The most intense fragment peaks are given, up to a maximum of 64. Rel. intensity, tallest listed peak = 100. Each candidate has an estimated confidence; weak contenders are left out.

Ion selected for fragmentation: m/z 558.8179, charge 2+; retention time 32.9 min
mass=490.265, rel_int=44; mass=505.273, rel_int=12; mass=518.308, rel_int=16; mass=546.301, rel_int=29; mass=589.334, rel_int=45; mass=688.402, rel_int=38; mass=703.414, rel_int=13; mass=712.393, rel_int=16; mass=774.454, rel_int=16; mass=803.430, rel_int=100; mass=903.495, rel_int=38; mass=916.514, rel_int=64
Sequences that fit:
  SLIDVVSQQK (almost certain, 99%)
PTMs: none; Calculated monoisotopic mass: 1115.6186 Da; Intensity explained: 67%; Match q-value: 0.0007; Order taken from the database: S1-L2, S7-K10
Peaks accounted for: 490.265 = y4 | 589.334 = y5 | 688.402 = y6 | 803.430 = y7 | 916.514 = y8

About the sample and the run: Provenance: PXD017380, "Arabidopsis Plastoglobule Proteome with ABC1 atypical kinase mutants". The origin of the sample is Arabidopsis thaliana. Sample details: strain: Col-0; time: 2.5 weeks growth; medium: soil, 16 hour photoperiod. Protease: trypsin. Analysis was carried out on Q Exactive.